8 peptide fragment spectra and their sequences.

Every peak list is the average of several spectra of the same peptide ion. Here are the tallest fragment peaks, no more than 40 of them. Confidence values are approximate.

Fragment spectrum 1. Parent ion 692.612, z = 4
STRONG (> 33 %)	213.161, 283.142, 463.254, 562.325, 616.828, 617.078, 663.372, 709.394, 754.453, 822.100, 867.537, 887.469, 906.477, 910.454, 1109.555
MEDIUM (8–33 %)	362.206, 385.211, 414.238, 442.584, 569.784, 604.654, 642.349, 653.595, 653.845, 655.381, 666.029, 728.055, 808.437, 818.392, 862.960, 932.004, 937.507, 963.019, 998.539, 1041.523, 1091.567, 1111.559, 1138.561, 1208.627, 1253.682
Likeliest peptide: GVFPGQWAISGGGVEPGERIEEALRR
How sure: 90%
Explained intensity: 37%; Bonds covered: 8 of 25; Residues whose order the peaks leave open: G1-V2, P4-Q6, G11-E15, P16-R26
Assignments: 822.100 y23^3, 906.477 y17^2, 663.372 y11^2, 617.078 y23^4+i, 283.142 PGQ internal, 616.828 y23^4, 653.845 y24^4+i, 604.654 y17^3, 862.960 y16^2, 653.595 y24^4, 963.019 y18^2, 666.029 y19^3, 728.055 y20^3, 442.584 y11^3, 998.539 y19^2, 642.349 y18^3

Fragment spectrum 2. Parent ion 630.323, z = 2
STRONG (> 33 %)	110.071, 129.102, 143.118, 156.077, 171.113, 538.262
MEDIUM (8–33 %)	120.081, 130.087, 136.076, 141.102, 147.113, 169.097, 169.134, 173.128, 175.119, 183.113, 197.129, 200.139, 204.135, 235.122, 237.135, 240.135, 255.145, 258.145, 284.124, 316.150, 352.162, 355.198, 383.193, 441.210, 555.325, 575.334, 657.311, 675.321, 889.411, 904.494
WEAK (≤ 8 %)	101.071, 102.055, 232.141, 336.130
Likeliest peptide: GLSLDVHPGEVH
How sure: 99%
Explained intensity: 62%; Bonds covered: 8 of 11; Residues whose order the peaks leave open: G1-L2, D5-V6, G9-E10
Assignments: 110.071 Imm-H, 156.077 y1, 538.262 y5, 143.118 a2, 171.113 b2, 284.124 PGE internal, 383.193 PGEV internal, 258.145 b3, 255.145 y2, 316.150 SLD internal, 240.135 b3-H2O, 237.135 y2-H2O, 352.162 DVH internal, 675.321 y6, 441.210 y4, 657.311 y6-H2O, 889.411 y8, 235.122 HP internal, 102.055 Imm-E

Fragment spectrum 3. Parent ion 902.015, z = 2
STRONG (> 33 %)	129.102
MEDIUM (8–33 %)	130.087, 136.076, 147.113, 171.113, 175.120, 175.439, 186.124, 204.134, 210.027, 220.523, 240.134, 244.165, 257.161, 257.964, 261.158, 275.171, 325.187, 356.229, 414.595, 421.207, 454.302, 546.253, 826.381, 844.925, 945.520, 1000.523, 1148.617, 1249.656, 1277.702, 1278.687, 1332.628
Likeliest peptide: GKAVVVTSGTTSEVLLNK
How sure: 90%
Explained intensity: 44%; Bonds covered: 7 of 17; Residues whose order the peaks leave open: G1-K2, S8-L16
Assignments: 129.102 y1-H2O, 240.134 b3-NH3, 147.113 y1, 257.161 b3, 186.124 b2, 1249.656 y12, 1148.617 y11, 261.158 y2, 130.087 y1-NH3, 356.229 b4

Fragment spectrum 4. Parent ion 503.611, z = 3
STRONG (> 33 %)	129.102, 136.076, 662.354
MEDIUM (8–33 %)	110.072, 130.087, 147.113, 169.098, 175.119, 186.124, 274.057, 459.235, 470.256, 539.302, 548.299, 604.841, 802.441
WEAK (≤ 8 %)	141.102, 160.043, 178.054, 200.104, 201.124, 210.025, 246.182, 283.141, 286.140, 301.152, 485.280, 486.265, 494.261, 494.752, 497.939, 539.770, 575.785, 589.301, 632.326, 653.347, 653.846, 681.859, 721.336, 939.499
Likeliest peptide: GKDLGVHGDRDLVK
How sure: 99%
Explained intensity: 66%; Bonds covered: 8 of 13; Residues whose order the peaks leave open: G1-K2, G5-V6, G8-D11
Assignments: 129.102 y1-H2O, 662.354 y12^2, 147.113 y1, 130.087 y1-NH3, 604.841 y11^2, 186.124 b2, 548.299 y10^2, 110.072 Imm-H, 470.256 y8^2, 802.441 y7, 169.098 b2-NH3, 286.140 DLG internal, 939.499 y8, 301.152 b3, 632.326 b12^2, 653.846 y12-NH3^2, 575.785 b11^2, 653.347 y12-H2O^2, 681.859 b13^2, 283.141 b3-H2O, 246.182 y2, 497.939 precursor-NH3^3

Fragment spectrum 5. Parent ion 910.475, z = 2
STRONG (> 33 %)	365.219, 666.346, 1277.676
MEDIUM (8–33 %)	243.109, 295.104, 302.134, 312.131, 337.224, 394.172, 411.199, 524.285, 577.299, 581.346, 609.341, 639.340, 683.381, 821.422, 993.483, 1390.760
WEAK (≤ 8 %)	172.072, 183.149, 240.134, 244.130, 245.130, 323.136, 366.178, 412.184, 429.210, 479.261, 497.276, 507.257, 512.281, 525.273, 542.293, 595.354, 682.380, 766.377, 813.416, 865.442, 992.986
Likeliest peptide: GNASVLPADN[+0.9840]TLATVTFK
How sure: 90%
Explained intensity: 14%; Bonds covered: 5 of 17; Residues whose order the peaks leave open: G1-N2, S4-V5, A8-K18
Assignments: 411.199 b5-H2O, 524.285 b6-H2O, 639.340 b7, 312.131 b4-H2O, 243.109 b3, 525.273 b6-NH3, 172.072 b2, 429.210 b5, 412.184 b5-NH3, 542.293 b6

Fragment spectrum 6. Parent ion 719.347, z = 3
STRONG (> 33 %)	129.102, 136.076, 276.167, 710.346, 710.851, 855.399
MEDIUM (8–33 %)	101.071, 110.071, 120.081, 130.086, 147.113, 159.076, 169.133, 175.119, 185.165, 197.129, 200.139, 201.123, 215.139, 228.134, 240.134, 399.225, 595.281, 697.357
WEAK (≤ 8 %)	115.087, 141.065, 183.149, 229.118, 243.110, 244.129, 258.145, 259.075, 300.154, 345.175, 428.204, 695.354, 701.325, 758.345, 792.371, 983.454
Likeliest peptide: GTVSTESGVLNQQPYGFN[+0.9840]TR
How sure: 90%
Explained intensity: 63%; Bonds covered: 9 of 19; Residues whose order the peaks leave open: G1-T2, T5-Q12, G16-N18
Assignments: 276.167 y2, 855.399 y7, 710.851 y12-NH3^2, 710.346 y12-H2O^2, 136.076 Imm-Y, 175.119 y1, 120.081 Imm-F, 228.134 LN internal, 200.139 LN-CO internal, 240.134 b3-H2O, 101.071 Imm-Q, 595.281 y5, 201.123 TV internal, 159.076 b2, 244.129 SGV internal, 428.204 y7^2, 345.175 b4, 758.345 y6, 258.145 b3, 243.110 NQ internal, 141.065 b2-H2O, 983.454 y8

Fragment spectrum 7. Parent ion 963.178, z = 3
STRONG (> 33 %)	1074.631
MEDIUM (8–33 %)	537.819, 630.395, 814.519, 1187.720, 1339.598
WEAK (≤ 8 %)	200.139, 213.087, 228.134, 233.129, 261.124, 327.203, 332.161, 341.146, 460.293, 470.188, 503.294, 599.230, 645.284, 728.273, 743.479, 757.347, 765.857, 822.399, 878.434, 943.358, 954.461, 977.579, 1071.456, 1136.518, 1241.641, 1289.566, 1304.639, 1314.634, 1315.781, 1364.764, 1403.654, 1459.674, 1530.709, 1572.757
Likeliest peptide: GIPDQEEETNKFAIQIPYALGIIATR
How sure: 90%
Explained intensity: 71%; Bonds covered: 9 of 25; Residues whose order the peaks leave open: G1-A13, G21-I22, I23-R26
Assignments: 1074.631 y10, 630.395 y6, 1187.720 y11, 814.519 y8, 537.819 y10^2, 1315.781 y12, 743.479 y7, 977.579 y9, 341.146 PDQ internal, 728.273 PDQEEE internal, 332.161 PYA internal, 261.124 PY internal, 470.188 PDQE internal, 599.230 PDQEE internal, 233.129 PY-CO internal, 213.087 PD internal, 460.293 y4, 1459.674 b13, 1572.757 b14

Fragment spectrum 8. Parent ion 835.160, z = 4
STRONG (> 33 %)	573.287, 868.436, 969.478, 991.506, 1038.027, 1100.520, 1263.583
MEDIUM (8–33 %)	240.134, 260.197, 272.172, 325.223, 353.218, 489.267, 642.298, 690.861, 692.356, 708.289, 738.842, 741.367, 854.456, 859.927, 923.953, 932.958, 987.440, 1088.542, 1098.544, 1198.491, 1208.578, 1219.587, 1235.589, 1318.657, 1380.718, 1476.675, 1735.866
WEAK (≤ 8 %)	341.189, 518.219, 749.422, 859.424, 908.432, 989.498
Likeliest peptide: GQYGHVVIDMYPLEPGSNPKGYEFINDIKG
How sure: 90%
Explained intensity: 58%; Bonds covered: 11 of 29; Residues whose order the peaks leave open: G1-V6, P15-N18, P19-G21, Y22-G30
Assignments: 868.436 y16^2, 1100.520 b10, 1263.583 b11, 969.478 b9, 1038.027 y19^2, 1380.718 y12, 1098.544 y9, 741.367 b7, 642.298 b6, 923.953 y17-H2O^2, 932.958 y17^2, 854.456 b8, 1735.866 y16, 1235.589 a11, 692.356 y19^3, 859.927 y16-NH3^2, 690.861 y12^2, 989.498 y18^2, 859.424 y16-H2O^2

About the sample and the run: Taxonomy: Escherichia coli. Fragmentation: HCD.